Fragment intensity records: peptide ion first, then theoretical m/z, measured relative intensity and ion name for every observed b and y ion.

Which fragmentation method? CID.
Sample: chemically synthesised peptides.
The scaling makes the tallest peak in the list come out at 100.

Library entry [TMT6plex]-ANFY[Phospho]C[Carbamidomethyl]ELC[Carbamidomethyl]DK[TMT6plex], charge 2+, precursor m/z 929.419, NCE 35
    301.207 (int. 11) <b1>
    376.276 (int. 86) <y1>
    415.250 (int. 18) <b2>
    447.234 (int. 2) <y5^2>
    491.303 (int. 13) <y2>
    562.319 (int. 12) <b3>
    651.333 (int. 24) <y3>
    764.417 (int. 30) <y4>
    805.348 (int. 16) <b4>
    893.460 (int. 12) <y5>
    965.379 (int. 4) <b5>
    1053.491 (int. 18) <y6>
    1094.422 (int. 25) <b6>
    1207.506 (int. 26) <b7>
    1296.520 (int. 13) <y7>
    1367.536 (int. 10) <b8>
    1443.589 (int. 21) <y8>
    1482.563 (int. 100) <b9>
    1557.632 (int. 18) <y9>

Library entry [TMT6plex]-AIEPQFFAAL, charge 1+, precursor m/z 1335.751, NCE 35
    414.291 (int. 8) <b2>
    543.334 (int. 66) <b3>
    640.387 (int. 4) <b4>
    768.445 (int. 26) <b5>
    793.424 (int. 18) <y7>
    915.514 (int. 49) <b6>
    922.467 (int. 2) <y8>
    1035.551 (int. 3) <y9>
    1062.582 (int. 80) <b7>
    1133.619 (int. 100) <b8>
    1204.656 (int. 96) <b9>

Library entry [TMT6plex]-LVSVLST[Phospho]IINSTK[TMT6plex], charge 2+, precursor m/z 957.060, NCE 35
    343.254 (int. 100) <b1>
    376.276 (int. 38) <y1>
    442.323 (int. 42) <b2>
    477.323 (int. 14) <y2>
    529.355 (int. 29) <b3>
    543.294 (int. 4) <y7^2>
    564.355 (int. 18) <y3>
    586.810 (int. 4) <y8^2>
    628.423 (int. 51) <b4>
    643.352 (int. 5) <y9^2>
    678.398 (int. 63) <y4>
    692.886 (int. 7) <y10^2>
    736.402 (int. 4) <y11^2>
    741.507 (int. 79) <b5>
    785.936 (int. 8) <y12^2>
    791.482 (int. 75) <y5>
    828.539 (int. 37) <b6>
    904.567 (int. 81) <y6>
    1009.553 (int. 4) <b7>
    1085.581 (int. 7) <y7>
    1122.637 (int. 4) <b8>
    1172.613 (int. 18) <y8>
    1235.721 (int. 26) <b9>
    1285.697 (int. 26) <y9>
    1349.764 (int. 10) <b10>
    1384.765 (int. 10) <y10>
    1436.796 (int. 3) <b11>
    1471.797 (int. 16) <y11>
    1537.844 (int. 3) <b12>
    1570.865 (int. 7) <y12>

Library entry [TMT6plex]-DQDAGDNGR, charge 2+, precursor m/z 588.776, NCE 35
    175.119 (int. 6) <y1>
    231.109 (int. 2) <y4^2>
    232.140 (int. 2) <y2>
    295.138 (int. 2) <y6^2>
    345.197 (int. 26) <b1>
    346.183 (int. 100) <y3>
    461.210 (int. 5) <y4>
    473.256 (int. 24) <b2>
    518.232 (int. 5) <y5>
    659.320 (int. 12) <b4>
    704.296 (int. 6) <y7>
    716.341 (int. 10) <b5>
    831.368 (int. 92) <b6>
    832.354 (int. 63) <y8>
    945.411 (int. 7) <b7>
    1002.433 (int. 8) <b8>

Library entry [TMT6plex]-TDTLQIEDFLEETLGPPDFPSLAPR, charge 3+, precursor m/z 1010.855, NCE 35
    343.209 (int. 14) <y3>
    446.245 (int. 3) <b2>
    456.293 (int. 3) <y4>
    547.292 (int. 3) <b3>
    548.793 (int. 71) <y10^2>
    633.846 (int. 3) <y12^2>
    640.378 (int. 44) <y6>
    660.377 (int. 6) <b4>
    748.891 (int. 3) <y14^2>
    787.446 (int. 7) <y7>
    788.435 (int. 9) <b5>
    813.412 (int. 3) <y15^2>
    869.954 (int. 1) <y16^2>
    901.519 (int. 9) <b6>
    902.473 (int. 7) <y8>
    999.526 (int. 7) <y9>
    1030.562 (int. 6) <b7>
    1065.523 (int. 1) <y19^2>
    1096.579 (int. 100) <y10>
    1145.589 (int. 3) <b8>
    1153.600 (int. 86) <y11>
    1266.684 (int. 3) <y12>
    1292.657 (int. 4) <b9>
    1350.674 (int. 1) <y24^2>
    1405.741 (int. 9) <b10>
    1534.784 (int. 7) <b11>
    1663.826 (int. 4) <b12>
    1877.958 (int. 16) <b14>
    1934.980 (int. 19) <b15>

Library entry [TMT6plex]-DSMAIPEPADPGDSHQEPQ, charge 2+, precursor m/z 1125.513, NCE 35
    345.197 (int. 2) <b1>
    432.229 (int. 3) <b2>
    563.270 (int. 9) <b3>
    634.307 (int. 30) <b4>
    638.289 (int. 1) <y5>
    725.321 (int. 7) <y6>
    747.391 (int. 69) <b5>
    752.321 (int. 7) <y14^2>
    844.444 (int. 1) <b6>
    875.401 (int. 3) <b15^2>
    939.430 (int. 8) <b16^2>
    973.486 (int. 25) <b7>
    994.422 (int. 97) <y9>
    1003.952 (int. 41) <b17^2>
    1052.478 (int. 4) <b18^2>
    1109.449 (int. 2) <y10>
    1141.576 (int. 3) <b9>
    1256.603 (int. 100) <b10>
    1277.539 (int. 13) <y12>
    1503.635 (int. 29) <y14>
    1525.704 (int. 8) <b13>
    1612.736 (int. 1) <b14>
    1616.719 (int. 2) <y15>
    1749.795 (int. 2) <b15>
    1905.828 (int. 2) <y18>

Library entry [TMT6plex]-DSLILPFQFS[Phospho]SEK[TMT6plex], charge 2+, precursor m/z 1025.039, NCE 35
    345.197 (int. 51) <b1>
    376.276 (int. 42) <y1>
    432.229 (int. 8) <b2>
    505.318 (int. 12) <y2>
    517.742 (int. 3) <y6^2>
    545.313 (int. 10) <b3>
    591.276 (int. 14) <y7^2>
    592.350 (int. 16) <y3>
    639.802 (int. 6) <y8^2>
    658.397 (int. 17) <b4>
    696.344 (int. 2) <y9^2>
    752.886 (int. 8) <y10^2>
    759.349 (int. 26) <y4>
    771.481 (int. 25) <b5>
    809.428 (int. 5) <y11^2>
    852.944 (int. 100) <y12^2>
    868.534 (int. 10) <b6>
    906.417 (int. 70) <y5>
    1015.603 (int. 2) <b7>
    1034.476 (int. 2) <y6>
    1143.661 (int. 3) <b8>
    1181.544 (int. 30) <y7>
    1278.597 (int. 3) <y8>
    1290.729 (int. 7) <b9>
    1391.681 (int. 1) <y9>
    1457.728 (int. 1) <b10>
    1504.765 (int. 1) <y10>
    1673.802 (int. 9) <b12>
    1704.881 (int. 16) <y12>

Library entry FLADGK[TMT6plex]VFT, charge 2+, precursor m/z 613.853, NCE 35
    261.160 (int. 3) <b2>
    267.134 (int. 3) <y2>
    332.197 (int. 2) <b3>
    431.255 (int. 2) <b6^2>
    447.224 (int. 3) <b4>
    448.258 (int. 1) <y6^2>
    480.789 (int. 8) <b7^2>
    483.777 (int. 12) <y7^2>
    504.245 (int. 4) <b5>
    540.319 (int. 30) <y8^2>
    554.324 (int. 100) <b8^2>
    723.460 (int. 1) <y4>
    780.482 (int. 3) <y5>
    861.503 (int. 3) <b6>
    895.509 (int. 5) <y6>
    960.572 (int. 6) <b7>
    966.546 (int. 4) <y7>

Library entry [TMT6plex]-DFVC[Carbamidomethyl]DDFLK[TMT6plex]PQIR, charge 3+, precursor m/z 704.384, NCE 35
    345.197 (int. 6) <b1>
    435.790 (int. 2) <y5^2>
    492.266 (int. 7) <b2>
    513.314 (int. 16) <y4>
    565.866 (int. 100) <y7^2>
    591.334 (int. 6) <b3>
    623.379 (int. 49) <y8^2>
    680.893 (int. 2) <y9^2>
    751.365 (int. 2) <b4>
    760.908 (int. 4) <y10^2>
    799.918 (int. 34) <b9^2>
    810.443 (int. 2) <y11^2>
    848.444 (int. 1) <b10^2>
    866.392 (int. 23) <b5>
    870.572 (int. 4) <y5>
    883.977 (int. 15) <y12^2>
    912.474 (int. 8) <b11^2>
    969.016 (int. 8) <b12^2>
    981.419 (int. 33) <b6>
    983.656 (int. 8) <y6>
    1128.487 (int. 2) <b7>
    1130.725 (int. 2) <y7>
    1241.571 (int. 2) <b8>

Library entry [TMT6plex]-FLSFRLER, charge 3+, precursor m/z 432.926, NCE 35
    175.119 (int. 20) <y1>
    209.126 (int. 1) <y3^2>
    287.177 (int. 5) <y4^2>
    304.162 (int. 5) <y2>
    360.711 (int. 5) <y5^2>
    377.239 (int. 12) <b1>
    404.227 (int. 3) <y6^2>
    417.246 (int. 26) <y3>
    440.766 (int. 17) <b5^2>
    460.769 (int. 8) <y7^2>
    490.323 (int. 17) <b2>
    497.308 (int. 6) <b6^2>
    561.829 (int. 100) <b7^2>
    573.347 (int. 1) <y4>
    577.355 (int. 21) <b3>
    724.423 (int. 4) <b4>

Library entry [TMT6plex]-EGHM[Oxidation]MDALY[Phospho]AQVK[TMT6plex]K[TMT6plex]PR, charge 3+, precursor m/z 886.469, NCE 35
    272.172 (int. 4) <y2>
    359.213 (int. 7) <b1>
    416.234 (int. 5) <b2>
    473.702 (int. 5) <b6^2>
    493.847 (int. 13) <y4^2>
    509.220 (int. 4) <b7^2>
    543.382 (int. 7) <y5^2>
    553.293 (int. 6) <b3>
    565.762 (int. 2) <b8^2>
    607.411 (int. 4) <y6^2>
    629.430 (int. 14) <y3>
    642.929 (int. 7) <y7^2>
    687.277 (int. 3) <b9^2>
    700.329 (int. 4) <b4>
    722.796 (int. 3) <b10^2>
    764.444 (int. 6) <y8^2>
    786.825 (int. 6) <b11^2>
    820.986 (int. 6) <y9^2>
    831.369 (int. 4) <b5>
    836.359 (int. 73) <b12^2>
    856.505 (int. 100) <y10^2>
    914.018 (int. 3) <y11^2>
    946.396 (int. 28) <b6>
    979.539 (int. 9) <y12^2>
    986.688 (int. 8) <y4>
    1014.988 (int. 6) <b13^2>
    1017.433 (int. 2) <b7>
    1053.056 (int. 6) <y13^2>
    1085.756 (int. 3) <y5>
    1121.586 (int. 6) <y14^2>
    1130.517 (int. 4) <b8>
    1150.096 (int. 7) <y15^2>
    1193.617 (int. 27) <b14^2>
    1213.814 (int. 2) <y6>
    1242.143 (int. 9) <b15^2>
    1284.852 (int. 3) <y7>
    1373.547 (int. 1) <b9>
    1527.881 (int. 1) <y8>

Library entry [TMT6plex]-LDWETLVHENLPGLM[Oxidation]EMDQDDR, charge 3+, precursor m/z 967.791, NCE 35
    290.146 (int. 3) <y2>
    343.254 (int. 7) <b1>
    458.281 (int. 14) <b2>
    528.192 (int. 2) <y8^2>
    533.231 (int. 6) <y4>
    584.734 (int. 6) <y9^2>
    612.335 (int. 23) <b8^2>
    613.245 (int. 5) <y10^2>
    644.361 (int. 8) <b3>
    648.258 (int. 7) <y5>
    661.771 (int. 9) <y11^2>
    676.856 (int. 30) <b9^2>
    718.313 (int. 7) <y12^2>
    733.878 (int. 100) <b10^2>
    773.403 (int. 8) <b4>
    775.335 (int. 5) <y13^2>
    779.299 (int. 7) <y6>
    790.420 (int. 97) <b11^2>
    838.946 (int. 7) <b12^2>
    839.856 (int. 14) <y14^2>
    867.457 (int. 23) <b13^2>
    874.451 (int. 16) <b5>
    908.341 (int. 21) <y7>
    923.999 (int. 29) <b14^2>
    957.920 (int. 3) <y16^2>
    987.535 (int. 21) <b6>
    997.516 (int. 3) <b15^2>
    1014.462 (int. 3) <y17^2>
    1055.377 (int. 19) <y8>
    1062.038 (int. 5) <b16^2>
    1064.985 (int. 5) <y18^2>
    1086.603 (int. 35) <b7>
    1127.558 (int. 5) <b17^2>
    1129.507 (int. 5) <y19^2>
    1168.461 (int. 8) <y9>
    1185.071 (int. 10) <b18^2>
    1222.547 (int. 9) <y20^2>
    1223.662 (int. 8) <b8>
    1225.482 (int. 12) <y10>
    1249.101 (int. 6) <b19^2>
    1280.060 (int. 6) <y21^2>
    1306.614 (int. 14) <b20^2>
    1322.535 (int. 76) <y11>
    1352.705 (int. 3) <b9>
    1364.128 (int. 10) <b21^2>
    1435.619 (int. 5) <y12>
    1466.748 (int. 2) <b10>
    1549.662 (int. 9) <y13>
    1579.832 (int. 7) <b11>
    1678.705 (int. 3) <y14>
    1815.764 (int. 2) <y15>